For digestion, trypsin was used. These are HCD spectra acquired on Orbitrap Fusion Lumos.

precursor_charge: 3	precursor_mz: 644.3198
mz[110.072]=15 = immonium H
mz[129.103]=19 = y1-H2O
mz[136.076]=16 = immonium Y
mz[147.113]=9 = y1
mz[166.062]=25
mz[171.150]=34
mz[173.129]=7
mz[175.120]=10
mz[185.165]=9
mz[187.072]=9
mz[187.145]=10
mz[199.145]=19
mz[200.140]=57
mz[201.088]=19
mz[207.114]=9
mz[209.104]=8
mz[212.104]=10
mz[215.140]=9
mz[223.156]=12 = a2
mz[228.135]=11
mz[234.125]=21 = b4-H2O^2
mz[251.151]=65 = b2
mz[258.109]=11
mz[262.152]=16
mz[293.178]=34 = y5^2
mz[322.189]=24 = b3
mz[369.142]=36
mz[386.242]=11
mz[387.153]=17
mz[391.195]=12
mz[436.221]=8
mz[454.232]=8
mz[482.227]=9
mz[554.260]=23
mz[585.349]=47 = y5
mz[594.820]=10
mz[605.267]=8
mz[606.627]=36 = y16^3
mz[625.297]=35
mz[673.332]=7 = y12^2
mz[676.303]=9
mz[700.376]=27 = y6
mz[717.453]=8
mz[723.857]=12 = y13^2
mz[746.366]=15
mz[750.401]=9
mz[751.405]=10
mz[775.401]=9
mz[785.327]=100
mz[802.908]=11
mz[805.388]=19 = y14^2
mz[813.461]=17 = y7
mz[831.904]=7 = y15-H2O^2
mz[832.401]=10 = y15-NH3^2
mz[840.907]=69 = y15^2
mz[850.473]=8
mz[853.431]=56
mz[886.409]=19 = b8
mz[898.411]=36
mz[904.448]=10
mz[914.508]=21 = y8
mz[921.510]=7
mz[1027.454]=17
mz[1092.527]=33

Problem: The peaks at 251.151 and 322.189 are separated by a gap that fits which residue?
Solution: Observed 71.038, residue mass 71.037, matched to alanine (A).

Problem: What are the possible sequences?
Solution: IHAYTGDQMTLDGPQRK
Confidence: confident, 99%